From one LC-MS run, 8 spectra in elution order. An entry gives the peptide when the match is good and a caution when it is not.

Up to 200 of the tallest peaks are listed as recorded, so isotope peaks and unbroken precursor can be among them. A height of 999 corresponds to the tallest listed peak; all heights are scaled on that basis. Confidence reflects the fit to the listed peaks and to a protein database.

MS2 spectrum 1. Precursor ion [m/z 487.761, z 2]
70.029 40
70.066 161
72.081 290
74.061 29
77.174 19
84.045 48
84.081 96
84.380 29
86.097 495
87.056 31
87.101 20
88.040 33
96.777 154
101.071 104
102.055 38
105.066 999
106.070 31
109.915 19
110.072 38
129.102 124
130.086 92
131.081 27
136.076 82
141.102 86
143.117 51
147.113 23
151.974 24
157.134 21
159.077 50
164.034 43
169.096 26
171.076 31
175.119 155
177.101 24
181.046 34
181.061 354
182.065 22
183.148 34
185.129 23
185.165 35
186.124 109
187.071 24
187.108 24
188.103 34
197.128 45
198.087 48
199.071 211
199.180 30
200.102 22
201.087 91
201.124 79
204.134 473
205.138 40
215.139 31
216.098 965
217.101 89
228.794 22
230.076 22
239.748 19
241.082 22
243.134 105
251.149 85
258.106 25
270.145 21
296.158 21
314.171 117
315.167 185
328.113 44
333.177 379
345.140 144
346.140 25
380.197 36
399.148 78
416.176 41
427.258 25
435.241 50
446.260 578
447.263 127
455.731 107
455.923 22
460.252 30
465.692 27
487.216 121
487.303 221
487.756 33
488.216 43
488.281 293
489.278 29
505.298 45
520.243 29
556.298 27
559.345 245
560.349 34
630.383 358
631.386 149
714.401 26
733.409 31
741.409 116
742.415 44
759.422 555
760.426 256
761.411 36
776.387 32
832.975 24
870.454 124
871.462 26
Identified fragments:
204.134: y1
333.177: y2
446.260: y3
559.345: y4
630.383: y5
759.422: y6
216.098: b2
345.140: b3
416.176: b4
186.124: y1-18
187.108: y1-17
315.167: y2-18
741.409: y6-18
870.454: y7-17
435.241: y7-18(2+)
198.087: b2-18
199.071: b2-17
328.113: b3-17
399.148: b4-17
188.103: a2
157.134: int AI-28
185.129: int AI
201.087: int EA
215.139: int LE-28
243.134: int LE
258.106: int QE
296.158: int EAI-18
314.171: int EAI
427.258: int EAIL
84.045: imm E-18
86.097: imm L/I
101.071: imm Q
102.055: imm E
87.101: imm L/I M+1
205.138: y1 M+1
217.101: b2 M+1
346.140: b3 M+1
447.263: y3 M+1
560.349: y4 M+1
631.386: y5 M+1
742.415: y6-18 M+1
760.426: y6 M+1
871.462: y7-17 M+1
Proposed peptide: SQEAILEK[Carbamidomethyl] [0.45]; alternatively SQEAILE[Carbamidomethyl]K [0.30]
Localization is not certain.

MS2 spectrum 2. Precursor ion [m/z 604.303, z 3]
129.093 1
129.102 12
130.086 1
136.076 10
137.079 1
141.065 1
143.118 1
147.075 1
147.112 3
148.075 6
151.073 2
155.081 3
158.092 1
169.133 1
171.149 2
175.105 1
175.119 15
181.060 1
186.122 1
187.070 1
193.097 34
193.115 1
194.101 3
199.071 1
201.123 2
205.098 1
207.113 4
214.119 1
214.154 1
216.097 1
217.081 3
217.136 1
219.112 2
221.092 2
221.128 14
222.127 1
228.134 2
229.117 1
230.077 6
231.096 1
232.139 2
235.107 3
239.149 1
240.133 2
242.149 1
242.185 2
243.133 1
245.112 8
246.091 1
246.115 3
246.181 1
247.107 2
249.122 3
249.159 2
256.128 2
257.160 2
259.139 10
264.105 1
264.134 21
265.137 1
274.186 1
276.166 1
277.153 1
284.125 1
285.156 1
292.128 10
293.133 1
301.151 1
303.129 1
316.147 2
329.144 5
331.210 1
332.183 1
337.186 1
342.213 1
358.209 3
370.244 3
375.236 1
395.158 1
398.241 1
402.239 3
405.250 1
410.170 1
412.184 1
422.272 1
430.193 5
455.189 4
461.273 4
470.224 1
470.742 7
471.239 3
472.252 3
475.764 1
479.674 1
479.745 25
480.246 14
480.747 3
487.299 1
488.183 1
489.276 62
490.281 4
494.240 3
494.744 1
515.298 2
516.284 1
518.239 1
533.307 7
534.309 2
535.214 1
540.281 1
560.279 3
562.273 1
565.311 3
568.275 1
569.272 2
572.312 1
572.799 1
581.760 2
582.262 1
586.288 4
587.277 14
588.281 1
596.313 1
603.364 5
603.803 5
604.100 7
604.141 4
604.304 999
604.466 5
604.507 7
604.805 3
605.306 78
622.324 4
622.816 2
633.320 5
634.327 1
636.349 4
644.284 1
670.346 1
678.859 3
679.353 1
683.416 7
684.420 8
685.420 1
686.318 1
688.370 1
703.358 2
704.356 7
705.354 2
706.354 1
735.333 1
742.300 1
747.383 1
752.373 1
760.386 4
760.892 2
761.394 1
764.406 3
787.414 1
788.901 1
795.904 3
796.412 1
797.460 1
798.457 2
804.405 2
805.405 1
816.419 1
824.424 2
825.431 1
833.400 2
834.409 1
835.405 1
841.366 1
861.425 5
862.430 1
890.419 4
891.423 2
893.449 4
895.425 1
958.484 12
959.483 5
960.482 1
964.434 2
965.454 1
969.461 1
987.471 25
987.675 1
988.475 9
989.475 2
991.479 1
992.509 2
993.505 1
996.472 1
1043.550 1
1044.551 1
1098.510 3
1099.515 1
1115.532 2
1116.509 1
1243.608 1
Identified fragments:
147.112: y1
246.181: y2
461.273: y4
633.320: y6
704.356: y7
833.400: y8
890.419: y9
987.471: y10
494.240: y10(2+)
1115.532: y11
678.859: y13(2+)
760.386: y14(2+)
795.904: y15(2+)
221.092: b1
292.128: b2
455.189: b3
568.275: b4
824.424: b6
129.102: y1-18
130.086: y1-17
969.461: y10-18
1098.510: y11-17
670.346: y13-17(2+)
193.097: a1
264.134: a2
540.281: a4
604.304: precursor(3+)
284.125: int PGE
370.244: int LKQ
405.250: int YLK
412.184: int QPGE
430.193: int DSQV
533.307: int YLKQ
136.076: imm Y
137.079: imm Y M+1
194.101: a1 M+1
265.137: a2 M+1
293.133: b2 M+1
494.744: y10(2+) M+1
534.309: int YLKQ M+1
634.327: y6 M+1
705.354: y7 M+1
706.354: y7 M+2
760.892: y14(2+) M+1
761.394: y14(2+) M+2
796.412: y15(2+) M+1
825.431: b6 M+1
834.409: y8 M+1
835.405: y8 M+2
891.423: y9 M+1
988.475: y10 M+1
989.475: y10 M+2
1099.515: y11-17 M+1
Proposed peptide: [Carbamidomethyl]-YAYLKQPGEAGDSQVK [0.85]
Monoisotopic mass: 1809.8897 Da
Bonds covered: 13 of 15
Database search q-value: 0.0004

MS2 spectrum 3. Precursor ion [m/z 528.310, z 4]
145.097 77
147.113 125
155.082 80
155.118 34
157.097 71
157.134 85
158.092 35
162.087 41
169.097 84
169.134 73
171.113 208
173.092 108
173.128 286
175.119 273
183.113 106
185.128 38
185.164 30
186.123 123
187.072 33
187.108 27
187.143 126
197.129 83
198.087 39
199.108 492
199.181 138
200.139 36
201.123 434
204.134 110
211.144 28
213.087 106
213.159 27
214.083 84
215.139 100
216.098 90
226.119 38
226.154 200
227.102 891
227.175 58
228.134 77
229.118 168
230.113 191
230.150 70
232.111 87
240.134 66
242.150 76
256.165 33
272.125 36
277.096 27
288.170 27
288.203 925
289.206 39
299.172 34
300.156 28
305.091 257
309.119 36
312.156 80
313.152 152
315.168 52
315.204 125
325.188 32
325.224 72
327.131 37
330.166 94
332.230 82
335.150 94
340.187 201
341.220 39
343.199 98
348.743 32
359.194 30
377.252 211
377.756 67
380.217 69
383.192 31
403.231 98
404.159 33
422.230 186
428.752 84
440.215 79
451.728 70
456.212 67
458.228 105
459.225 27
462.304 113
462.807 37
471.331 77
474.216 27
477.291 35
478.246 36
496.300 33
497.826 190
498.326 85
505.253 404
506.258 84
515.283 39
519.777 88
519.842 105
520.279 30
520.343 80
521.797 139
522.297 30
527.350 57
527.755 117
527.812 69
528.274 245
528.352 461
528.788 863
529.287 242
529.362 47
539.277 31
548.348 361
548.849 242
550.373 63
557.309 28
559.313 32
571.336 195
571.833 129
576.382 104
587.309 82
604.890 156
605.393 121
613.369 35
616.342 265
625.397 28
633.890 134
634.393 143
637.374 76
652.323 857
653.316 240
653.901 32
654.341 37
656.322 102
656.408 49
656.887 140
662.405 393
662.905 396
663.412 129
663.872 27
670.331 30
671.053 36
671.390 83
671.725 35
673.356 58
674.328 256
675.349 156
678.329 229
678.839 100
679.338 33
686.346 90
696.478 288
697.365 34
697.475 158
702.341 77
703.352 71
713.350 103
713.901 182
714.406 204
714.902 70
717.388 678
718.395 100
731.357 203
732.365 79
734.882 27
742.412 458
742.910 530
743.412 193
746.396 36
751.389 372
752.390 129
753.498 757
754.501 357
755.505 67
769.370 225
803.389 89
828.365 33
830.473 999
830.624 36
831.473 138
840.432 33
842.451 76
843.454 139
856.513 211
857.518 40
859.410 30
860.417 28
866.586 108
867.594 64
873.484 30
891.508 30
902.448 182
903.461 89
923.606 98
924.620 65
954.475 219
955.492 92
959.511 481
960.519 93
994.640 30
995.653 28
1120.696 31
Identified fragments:
147.113: y1
471.331: y4
753.498: y6
377.252: y6(2+)
866.586: y7
923.606: y8
462.304: y8(2+)
994.640: y9
497.826: y9(2+)
548.348: y10(2+)
604.890: y11(2+)
662.405: y12(2+)
891.508: y16(2+)
637.374: y17(3+)
671.053: y18(3+)
201.123: b2
587.309: b5
674.328: b6
902.448: b8
451.728: b8(2+)
183.113: b2-18
656.322: b6-18
173.128: a2
559.313: a5
230.113: int TAG
242.150: int AGI
312.156: int ESI-18
325.224: int PVK
330.166: int ESI
343.199: int LTAG
359.194: int TKE
377.756: y6(2+) M+1
462.807: y8(2+) M+1
498.326: y9(2+) M+1
548.849: y10(2+) M+1
605.393: y11(2+) M+1
662.905: y12(2+) M+1
663.412: y12(2+) M+2
671.390: y18(3+) M+1
671.725: y18(3+) M+2
754.501: y6 M+1
755.505: y6 M+2
867.594: y7 M+1
Proposed peptide: VTKEESIDLTAGIPK[Carbamidomethyl]PVKK [0.35]; alternatively VTKEESIDLTAGIPKPVK[Carbamidomethyl]K [0.30]
Localization is not certain.

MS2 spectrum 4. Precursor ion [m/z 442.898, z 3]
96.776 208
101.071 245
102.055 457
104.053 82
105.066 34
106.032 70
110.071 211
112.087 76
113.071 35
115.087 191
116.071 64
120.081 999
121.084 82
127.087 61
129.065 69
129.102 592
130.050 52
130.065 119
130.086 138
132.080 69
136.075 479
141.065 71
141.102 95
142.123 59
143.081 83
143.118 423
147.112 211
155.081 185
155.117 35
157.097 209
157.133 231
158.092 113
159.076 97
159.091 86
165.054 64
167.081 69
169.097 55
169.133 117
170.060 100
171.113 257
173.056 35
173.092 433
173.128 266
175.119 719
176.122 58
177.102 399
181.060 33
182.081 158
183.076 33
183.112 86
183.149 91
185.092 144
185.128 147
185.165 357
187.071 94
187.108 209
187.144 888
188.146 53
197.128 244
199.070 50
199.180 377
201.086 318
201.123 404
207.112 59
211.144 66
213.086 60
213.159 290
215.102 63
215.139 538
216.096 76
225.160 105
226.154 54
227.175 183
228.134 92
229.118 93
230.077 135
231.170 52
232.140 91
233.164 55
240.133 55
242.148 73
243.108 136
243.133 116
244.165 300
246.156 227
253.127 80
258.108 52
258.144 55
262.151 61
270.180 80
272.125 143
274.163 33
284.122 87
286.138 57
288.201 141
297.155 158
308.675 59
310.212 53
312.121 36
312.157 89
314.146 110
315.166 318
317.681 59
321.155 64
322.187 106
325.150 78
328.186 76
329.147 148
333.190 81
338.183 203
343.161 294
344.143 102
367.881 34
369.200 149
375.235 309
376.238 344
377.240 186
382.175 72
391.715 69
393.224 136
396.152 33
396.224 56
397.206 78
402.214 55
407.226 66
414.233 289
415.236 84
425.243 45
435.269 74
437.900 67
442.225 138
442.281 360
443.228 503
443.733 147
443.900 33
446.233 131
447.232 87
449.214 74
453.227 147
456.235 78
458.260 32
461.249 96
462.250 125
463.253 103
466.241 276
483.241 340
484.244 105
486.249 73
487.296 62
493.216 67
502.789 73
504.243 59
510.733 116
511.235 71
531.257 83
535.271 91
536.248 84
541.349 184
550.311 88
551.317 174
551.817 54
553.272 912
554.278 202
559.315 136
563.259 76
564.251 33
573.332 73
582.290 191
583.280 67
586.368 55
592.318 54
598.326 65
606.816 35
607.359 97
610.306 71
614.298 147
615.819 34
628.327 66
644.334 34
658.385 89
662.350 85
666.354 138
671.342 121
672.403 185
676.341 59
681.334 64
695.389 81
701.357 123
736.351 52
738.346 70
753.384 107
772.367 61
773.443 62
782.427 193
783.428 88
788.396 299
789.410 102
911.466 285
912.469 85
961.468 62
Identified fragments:
175.119: y1
369.200: y3
483.241: y4
695.389: y6
782.427: y7
391.715: y7(2+)
911.466: y8
456.235: y8(2+)
201.086: b2
158.092: y1-17
183.076: b2-18
284.122: b3-18
397.206: b4-18
173.092: a2
102.055: imm E
110.071: imm H
112.087: imm R-17
176.122: y1 M+1
484.244: y4 M+1
783.428: y7 M+1
912.469: y8 M+1
Proposed peptide: AETIESLVNGHR at M+1 [0.70]

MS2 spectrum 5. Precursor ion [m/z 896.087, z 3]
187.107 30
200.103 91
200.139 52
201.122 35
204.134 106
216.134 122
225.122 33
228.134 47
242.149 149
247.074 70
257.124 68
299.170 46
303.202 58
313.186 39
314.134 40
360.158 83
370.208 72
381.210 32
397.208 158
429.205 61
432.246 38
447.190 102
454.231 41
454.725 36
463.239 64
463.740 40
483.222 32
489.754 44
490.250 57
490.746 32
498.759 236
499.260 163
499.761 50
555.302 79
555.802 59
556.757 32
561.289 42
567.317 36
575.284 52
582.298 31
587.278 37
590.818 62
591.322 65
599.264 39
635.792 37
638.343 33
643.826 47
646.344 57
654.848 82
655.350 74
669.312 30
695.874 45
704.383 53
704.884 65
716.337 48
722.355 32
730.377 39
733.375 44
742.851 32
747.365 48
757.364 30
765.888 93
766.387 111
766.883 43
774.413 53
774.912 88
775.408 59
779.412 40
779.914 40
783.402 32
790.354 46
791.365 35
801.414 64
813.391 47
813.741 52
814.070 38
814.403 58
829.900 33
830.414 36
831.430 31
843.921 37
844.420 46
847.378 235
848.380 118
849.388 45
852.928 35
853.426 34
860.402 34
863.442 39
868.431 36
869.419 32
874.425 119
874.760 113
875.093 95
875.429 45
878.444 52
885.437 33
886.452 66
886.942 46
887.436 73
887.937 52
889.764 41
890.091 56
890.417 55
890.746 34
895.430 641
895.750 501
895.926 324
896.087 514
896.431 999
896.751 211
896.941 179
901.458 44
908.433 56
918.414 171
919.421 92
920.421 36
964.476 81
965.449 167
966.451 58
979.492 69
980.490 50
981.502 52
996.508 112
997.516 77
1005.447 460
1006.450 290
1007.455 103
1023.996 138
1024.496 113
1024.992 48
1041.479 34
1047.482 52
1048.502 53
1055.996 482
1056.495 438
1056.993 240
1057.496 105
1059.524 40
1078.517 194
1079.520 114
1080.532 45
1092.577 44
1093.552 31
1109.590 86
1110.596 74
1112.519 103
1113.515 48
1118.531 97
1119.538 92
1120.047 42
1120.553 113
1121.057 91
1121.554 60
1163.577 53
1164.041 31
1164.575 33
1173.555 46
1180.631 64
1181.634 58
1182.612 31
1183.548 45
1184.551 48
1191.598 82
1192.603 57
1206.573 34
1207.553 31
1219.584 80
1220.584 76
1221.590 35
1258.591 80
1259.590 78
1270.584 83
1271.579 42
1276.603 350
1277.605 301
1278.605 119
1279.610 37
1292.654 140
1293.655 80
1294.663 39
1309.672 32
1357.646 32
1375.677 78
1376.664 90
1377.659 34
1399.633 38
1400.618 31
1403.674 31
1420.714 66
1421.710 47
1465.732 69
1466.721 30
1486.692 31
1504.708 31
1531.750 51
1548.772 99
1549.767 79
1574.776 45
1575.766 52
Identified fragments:
722.355: y6
908.433: y8
454.725: y8(2+)
965.449: y9
483.222: y9(2+)
1112.519: y10
556.757: y10(2+)
1183.548: y11
1270.584: y12
635.792: y12(2+)
1399.633: y13
1055.996: y20(2+)
1163.577: y22(2+)
813.741: y23(3+)
247.074: b2
360.158: b3
447.190: b4
575.284: b5
860.402: b8
1059.524: b10
1173.555: b11
587.278: b11(2+)
643.826: b12(2+)
1023.996: y20-64(2+)
1047.482: y20-17(2+)
742.851: b14-18(2+)
874.425: precursor-64(3+)
889.764: precursor-18(3+)
814.070: y23(3+) M+1
814.403: y23(3+) M+2
874.760: precursor-64(3+) M+1
875.093: precursor-64(3+) M+2
875.429: precursor-64(3+) M+3
890.091: precursor-18(3+) M+1
966.451: y9 M+1
1024.496: y20-64(2+) M+1
1024.992: y20-64(2+) M+2
1056.495: y20(2+) M+1
1056.993: y20(2+) M+2
1057.496: y20(2+) M+3
1113.515: y10 M+1
1184.551: y11 M+1
1271.579: y12 M+1
Proposed peptide: MDLSKPSTQANLESAFGGESM[Oxidation]ANRK at M+1 [0.90]
Monoisotopic mass: 2684.2534 Da
Bonds covered: 14 of 24

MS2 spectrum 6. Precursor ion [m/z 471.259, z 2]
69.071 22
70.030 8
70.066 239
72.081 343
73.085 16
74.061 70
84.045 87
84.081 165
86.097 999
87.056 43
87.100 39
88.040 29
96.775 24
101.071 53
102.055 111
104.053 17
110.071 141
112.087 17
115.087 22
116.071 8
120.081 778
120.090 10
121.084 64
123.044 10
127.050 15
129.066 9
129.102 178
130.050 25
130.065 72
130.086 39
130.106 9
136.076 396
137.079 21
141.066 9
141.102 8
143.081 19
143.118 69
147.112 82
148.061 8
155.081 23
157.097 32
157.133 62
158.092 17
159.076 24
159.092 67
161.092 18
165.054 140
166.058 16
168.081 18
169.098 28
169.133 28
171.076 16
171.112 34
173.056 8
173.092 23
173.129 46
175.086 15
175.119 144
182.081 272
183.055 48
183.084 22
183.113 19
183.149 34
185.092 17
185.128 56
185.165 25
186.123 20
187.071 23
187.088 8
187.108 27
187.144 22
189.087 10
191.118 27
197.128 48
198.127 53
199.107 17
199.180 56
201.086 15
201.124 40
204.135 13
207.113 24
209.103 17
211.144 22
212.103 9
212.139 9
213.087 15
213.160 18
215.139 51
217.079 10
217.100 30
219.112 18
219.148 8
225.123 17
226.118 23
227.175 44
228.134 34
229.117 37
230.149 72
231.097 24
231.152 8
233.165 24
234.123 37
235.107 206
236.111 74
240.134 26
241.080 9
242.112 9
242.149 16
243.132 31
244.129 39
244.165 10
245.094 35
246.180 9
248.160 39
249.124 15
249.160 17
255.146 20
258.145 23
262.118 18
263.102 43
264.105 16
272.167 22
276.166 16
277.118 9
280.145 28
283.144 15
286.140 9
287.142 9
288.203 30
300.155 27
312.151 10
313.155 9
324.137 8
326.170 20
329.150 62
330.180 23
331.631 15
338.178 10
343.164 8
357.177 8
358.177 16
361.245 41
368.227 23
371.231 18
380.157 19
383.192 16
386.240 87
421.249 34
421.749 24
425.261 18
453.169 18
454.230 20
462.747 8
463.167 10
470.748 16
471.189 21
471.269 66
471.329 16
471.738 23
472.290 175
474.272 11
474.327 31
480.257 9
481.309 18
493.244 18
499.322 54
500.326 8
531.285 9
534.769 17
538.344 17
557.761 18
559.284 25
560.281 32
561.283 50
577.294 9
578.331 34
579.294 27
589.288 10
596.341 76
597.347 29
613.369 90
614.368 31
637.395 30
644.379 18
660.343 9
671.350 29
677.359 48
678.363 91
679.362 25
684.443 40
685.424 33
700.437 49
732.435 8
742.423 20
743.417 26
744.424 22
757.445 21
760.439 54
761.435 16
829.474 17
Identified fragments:
182.081: y1
329.150: y2
186.123: b2
386.240: b4
499.322: b5
613.369: b6
760.439: b7
169.098: b2-17
368.227: b4-18
481.309: b5-18
596.341: b6-17
742.423: b7-18
743.417: b7-17
471.329: a5
462.747: precursor-17(2+)
141.066: int GT-18
159.076: int GT
173.129: int TV-28
183.113: int TV-18
185.165: int VL-28
201.124: int TV
213.160: int VL
228.134: int LN
234.123: int NF-28
240.134: int GTV-18
258.145: int GTV
262.118: int NF
371.231: int GTVL
474.272: int VLNF
72.081: imm V
74.061: imm T
84.081: imm K-17
86.097: imm L/I
87.056: imm N
120.081: imm F
136.076: imm Y
73.085: imm V M+1
87.100: imm L/I M+1
121.084: imm F M+1
137.079: imm Y M+1
183.084: y1 M+1
500.326: b5 M+1
597.347: b6-17 M+1
614.368: b6 M+1
744.424: b7-17 M+1
Proposed peptide: KGTVLNFY [0.50]

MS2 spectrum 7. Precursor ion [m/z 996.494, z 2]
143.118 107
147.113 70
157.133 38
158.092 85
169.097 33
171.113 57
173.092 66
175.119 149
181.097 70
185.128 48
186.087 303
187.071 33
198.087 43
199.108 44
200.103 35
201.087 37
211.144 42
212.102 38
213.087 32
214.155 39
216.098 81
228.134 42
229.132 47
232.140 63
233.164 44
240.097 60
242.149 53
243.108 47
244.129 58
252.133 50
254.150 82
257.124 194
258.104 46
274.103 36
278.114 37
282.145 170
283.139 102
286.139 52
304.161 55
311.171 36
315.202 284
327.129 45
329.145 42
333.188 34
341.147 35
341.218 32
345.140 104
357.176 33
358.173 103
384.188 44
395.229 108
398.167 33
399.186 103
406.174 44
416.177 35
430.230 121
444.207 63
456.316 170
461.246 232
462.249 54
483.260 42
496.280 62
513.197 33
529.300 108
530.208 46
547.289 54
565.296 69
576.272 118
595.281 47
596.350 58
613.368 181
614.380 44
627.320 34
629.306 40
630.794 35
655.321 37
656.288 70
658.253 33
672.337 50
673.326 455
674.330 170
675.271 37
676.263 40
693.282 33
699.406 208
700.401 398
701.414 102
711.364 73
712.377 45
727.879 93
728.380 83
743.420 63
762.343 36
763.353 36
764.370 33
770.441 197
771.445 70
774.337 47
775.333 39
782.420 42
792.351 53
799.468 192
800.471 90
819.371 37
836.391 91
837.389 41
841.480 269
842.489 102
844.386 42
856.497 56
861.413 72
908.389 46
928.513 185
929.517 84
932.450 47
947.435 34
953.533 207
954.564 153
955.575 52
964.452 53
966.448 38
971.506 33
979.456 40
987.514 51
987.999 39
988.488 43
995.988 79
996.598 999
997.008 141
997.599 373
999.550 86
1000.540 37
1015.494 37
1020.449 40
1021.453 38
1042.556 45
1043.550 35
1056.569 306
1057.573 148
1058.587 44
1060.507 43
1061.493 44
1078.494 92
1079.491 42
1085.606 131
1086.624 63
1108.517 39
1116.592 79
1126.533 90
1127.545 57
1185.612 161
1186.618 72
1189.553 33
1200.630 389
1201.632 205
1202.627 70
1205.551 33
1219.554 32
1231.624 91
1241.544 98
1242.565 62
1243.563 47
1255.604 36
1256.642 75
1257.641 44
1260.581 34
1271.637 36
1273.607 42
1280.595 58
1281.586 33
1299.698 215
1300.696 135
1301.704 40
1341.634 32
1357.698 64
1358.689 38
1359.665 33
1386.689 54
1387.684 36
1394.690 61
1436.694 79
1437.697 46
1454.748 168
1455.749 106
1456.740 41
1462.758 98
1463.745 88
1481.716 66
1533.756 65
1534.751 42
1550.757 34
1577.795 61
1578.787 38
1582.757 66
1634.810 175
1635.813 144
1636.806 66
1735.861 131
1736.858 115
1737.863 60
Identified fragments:
147.113: y1
315.202: y3
430.230: y4
529.300: y5
699.406: y7
770.441: y8
841.480: y9
954.564: y10
1085.606: y11
1200.630: y12
1299.698: y13
1462.758: y14
1577.795: y15
1634.810: y16
1735.861: y17
186.087: b2
257.124: b3
358.173: b4
693.282: b7
792.351: b8
240.097: b3-17
341.147: b4-17
398.167: b5-17
513.197: b6-17
675.271: b7-18
676.263: b7-17
774.337: b8-18
158.092: a2
229.132: a3
200.103: int AAG
242.149: int AGI
244.129: int AAT
274.103: int TGD
341.218: int AGIV
345.140: int ATGD
771.445: y8 M+1
842.489: y9 M+1
955.575: y10 M+1
1201.632: y12 M+1
1202.627: y12 M+2
1300.696: y13 M+1
1301.704: y13 M+2
1578.787: y15 M+1
1635.813: y16 M+1
1636.806: y16 M+2
1736.858: y17 M+1
1737.863: y17 M+2
Proposed peptide: NAATGDYVDMLAAGIVDPAK [0.99]
Monoisotopic mass: 1990.9670 Da
Bonds covered: 16 of 19
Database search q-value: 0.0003

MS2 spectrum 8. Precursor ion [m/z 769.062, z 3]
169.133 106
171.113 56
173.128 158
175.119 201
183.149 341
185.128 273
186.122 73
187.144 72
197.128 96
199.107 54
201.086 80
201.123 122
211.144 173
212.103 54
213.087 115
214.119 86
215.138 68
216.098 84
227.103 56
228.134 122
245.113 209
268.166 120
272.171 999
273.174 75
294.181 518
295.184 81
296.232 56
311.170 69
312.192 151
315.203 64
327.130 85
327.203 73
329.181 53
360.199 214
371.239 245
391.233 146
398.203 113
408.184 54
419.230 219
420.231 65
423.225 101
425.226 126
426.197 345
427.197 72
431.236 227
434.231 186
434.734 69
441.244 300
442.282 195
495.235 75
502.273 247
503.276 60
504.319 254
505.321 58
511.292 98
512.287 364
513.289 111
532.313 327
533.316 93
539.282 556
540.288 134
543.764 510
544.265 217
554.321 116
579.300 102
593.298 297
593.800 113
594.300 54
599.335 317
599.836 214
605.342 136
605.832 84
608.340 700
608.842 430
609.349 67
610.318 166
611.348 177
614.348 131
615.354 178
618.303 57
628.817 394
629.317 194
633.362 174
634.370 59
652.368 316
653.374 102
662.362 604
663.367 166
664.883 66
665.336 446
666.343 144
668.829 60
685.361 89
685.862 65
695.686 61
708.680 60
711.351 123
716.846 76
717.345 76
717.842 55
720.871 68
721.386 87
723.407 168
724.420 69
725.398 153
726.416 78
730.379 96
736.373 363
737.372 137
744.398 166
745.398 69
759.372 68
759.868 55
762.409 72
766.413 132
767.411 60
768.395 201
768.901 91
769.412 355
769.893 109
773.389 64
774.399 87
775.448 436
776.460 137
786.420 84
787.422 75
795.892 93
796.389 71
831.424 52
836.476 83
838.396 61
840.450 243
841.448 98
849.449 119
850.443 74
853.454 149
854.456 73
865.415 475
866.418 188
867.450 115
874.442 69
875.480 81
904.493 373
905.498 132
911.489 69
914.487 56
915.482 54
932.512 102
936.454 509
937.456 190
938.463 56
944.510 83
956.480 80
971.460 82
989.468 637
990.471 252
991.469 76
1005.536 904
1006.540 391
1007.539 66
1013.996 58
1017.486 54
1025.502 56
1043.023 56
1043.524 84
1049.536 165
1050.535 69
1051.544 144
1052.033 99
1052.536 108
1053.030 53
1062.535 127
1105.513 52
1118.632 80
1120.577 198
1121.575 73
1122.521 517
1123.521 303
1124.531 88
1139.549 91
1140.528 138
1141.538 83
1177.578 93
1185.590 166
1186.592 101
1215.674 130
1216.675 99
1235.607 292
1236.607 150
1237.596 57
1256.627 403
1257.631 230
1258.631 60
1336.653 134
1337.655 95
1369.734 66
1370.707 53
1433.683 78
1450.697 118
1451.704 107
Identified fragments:
175.119: y1
360.199: y4
431.236: y5
502.273: y6
665.336: y7
736.373: y8
865.415: y9
936.454: y10
1049.536: y11
1120.577: y12
214.119: b2
327.203: b3
874.442: b7
989.468: b8
495.235: b8(2+)
543.764: b9(2+)
1185.590: b10
593.298: b10(2+)
1256.627: b11
628.817: b11(2+)
685.361: b12(2+)
720.871: b13(2+)
971.460: b8-18
186.122: a2
268.166: int PVA
503.276: y6 M+1
544.265: b9(2+) M+1
593.800: b10(2+) M+1
594.300: b10(2+) M+2
629.317: b11(2+) M+1
666.343: y7 M+1
685.862: b12(2+) M+1
737.372: y8 M+1
866.418: y9 M+1
937.456: y10 M+1
938.463: y10 M+2
990.471: b8 M+1
991.469: b8 M+2
1050.535: y11 M+1
1121.575: y12 M+1
1186.592: b10 M+1
1257.631: b11 M+1
1258.631: b11 M+2
Proposed peptide: [Carbamidomethyl]-GVIREDFDPVAIAEAYAAGGAR [0.30]

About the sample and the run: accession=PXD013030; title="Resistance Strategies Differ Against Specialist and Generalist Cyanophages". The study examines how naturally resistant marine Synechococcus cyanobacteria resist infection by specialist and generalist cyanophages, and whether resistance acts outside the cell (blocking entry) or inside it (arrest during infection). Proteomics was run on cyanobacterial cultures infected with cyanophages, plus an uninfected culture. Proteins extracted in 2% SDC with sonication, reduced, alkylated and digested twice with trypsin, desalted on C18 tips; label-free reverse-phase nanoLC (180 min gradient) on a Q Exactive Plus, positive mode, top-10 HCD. Sample details: organism: Synechococcus; treatment: cyanophage infection. Peptides were generated by digestion with trypsin. Peptides were fragmented with HCD.